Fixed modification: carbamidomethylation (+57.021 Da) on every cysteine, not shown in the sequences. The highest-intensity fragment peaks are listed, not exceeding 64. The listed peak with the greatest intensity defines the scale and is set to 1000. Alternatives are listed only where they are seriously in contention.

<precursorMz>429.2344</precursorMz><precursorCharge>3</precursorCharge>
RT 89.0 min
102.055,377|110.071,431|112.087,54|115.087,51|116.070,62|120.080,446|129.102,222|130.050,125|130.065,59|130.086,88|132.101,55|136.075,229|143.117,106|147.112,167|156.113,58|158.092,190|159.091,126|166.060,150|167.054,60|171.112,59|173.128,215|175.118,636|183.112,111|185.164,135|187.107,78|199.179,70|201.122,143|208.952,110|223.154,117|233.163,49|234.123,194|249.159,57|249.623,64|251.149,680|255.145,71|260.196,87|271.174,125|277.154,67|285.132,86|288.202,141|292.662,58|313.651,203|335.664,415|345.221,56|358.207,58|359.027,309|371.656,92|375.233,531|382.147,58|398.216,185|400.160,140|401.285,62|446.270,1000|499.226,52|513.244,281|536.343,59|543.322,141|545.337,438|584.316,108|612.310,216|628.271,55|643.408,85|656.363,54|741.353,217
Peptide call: LHFDVEVASIR
Chance of being right: 99%
Not ruled out: -
Mods: none
Molecular formula: C58H92N16O17
Calculated mass: 1284.6826 Da
Error: -1.0 ppm
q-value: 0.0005
Order not shown by the fragments: L1-H2
Annotated peaks:
102.055,377 Imm-E|110.071,431 Imm-H|112.087,54 Imm-R-NH3|115.087,51 ?|116.070,62 ?|120.080,446 Imm-F|129.102,222 ?|130.050,125 ?|130.065,59 ?|130.086,88 ?|132.101,55 ?|136.075,229 ?|143.117,106 int. VA-CO|147.112,167 ?|156.113,58 ?|158.092,190 y1-NH3|159.091,126 ?|166.060,150 ?|167.054,60 ?|171.112,59 int. VA|173.128,215 int. SI-CO|175.118,636 y1|183.112,111 int. SI-H2O|185.164,135 ?|187.107,78 ?|199.179,70 ?|201.122,143 int. SI|208.952,110 ?|223.154,117 a2|233.163,49 ?|234.123,194 ?|249.159,57 ?|249.623,64 ?|251.149,680 b2|255.145,71 ?|260.196,87 ?|271.174,125 y2-NH3|277.154,67 ?|285.132,86 int. HF|288.202,141 y2|292.662,58 ?|313.651,203 ?|335.664,415 ?|345.221,56 ?|358.207,58 y3-NH3|359.027,309 ?|371.656,92 ?|375.233,531 y3|382.147,58 ?|398.216,185 b3|400.160,140 int. HFD|401.285,62 ?|446.270,1000 y4|499.226,52 int. HFDV|513.244,281 b4|536.343,59 ?|543.322,141 ?|545.337,438 y5|584.316,108 a5|612.310,216 b5|628.271,55 ?|643.408,85 ?|656.363,54 y6-H2O|741.353,217 b6

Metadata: The digesting enzyme was trypsin. The instrument in this experiment was Q Exactive; ions were fragmented by HCD.